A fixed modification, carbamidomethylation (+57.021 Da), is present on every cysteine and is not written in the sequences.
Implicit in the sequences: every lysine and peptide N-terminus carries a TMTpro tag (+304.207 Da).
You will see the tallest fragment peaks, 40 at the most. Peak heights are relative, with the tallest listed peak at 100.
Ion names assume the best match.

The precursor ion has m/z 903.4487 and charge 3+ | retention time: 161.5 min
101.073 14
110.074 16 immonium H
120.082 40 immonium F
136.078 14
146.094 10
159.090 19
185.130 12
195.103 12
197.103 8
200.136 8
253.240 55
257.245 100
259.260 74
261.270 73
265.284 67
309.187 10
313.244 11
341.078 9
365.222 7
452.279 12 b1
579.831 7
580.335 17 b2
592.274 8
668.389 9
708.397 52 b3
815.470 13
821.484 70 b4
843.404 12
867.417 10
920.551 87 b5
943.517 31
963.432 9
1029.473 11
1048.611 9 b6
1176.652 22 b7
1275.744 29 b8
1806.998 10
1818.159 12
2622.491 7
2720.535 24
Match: FQQLVQQVALGTMSHCQSLND - fairly high, 90%
Modifications: only the fixed ones | Precursor error: -5.2 ppm | Matched intensity: 35% | Bonds covered: 8 of 20 | Protein match: Elongation factor Ts, mitochondrial (Tsfm, G3HW62) | Position in protein: 133-153 | Taxon: Cricetulus griseus | Precursor neutral mass: 2707.324 Da | Order not shown by the fragments: A9-D21

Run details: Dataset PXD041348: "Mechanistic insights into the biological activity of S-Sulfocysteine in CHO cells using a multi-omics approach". The sample comes from Cricetulus griseus. The sample: run type: fraction series; strain: CHO-K1 GS; material: cells; extract: tryptic peptides, high pH reversed-phase fraction; fraction: fraction 4. Protein cleavage by trypsin. Instrument used: timsTOF Pro.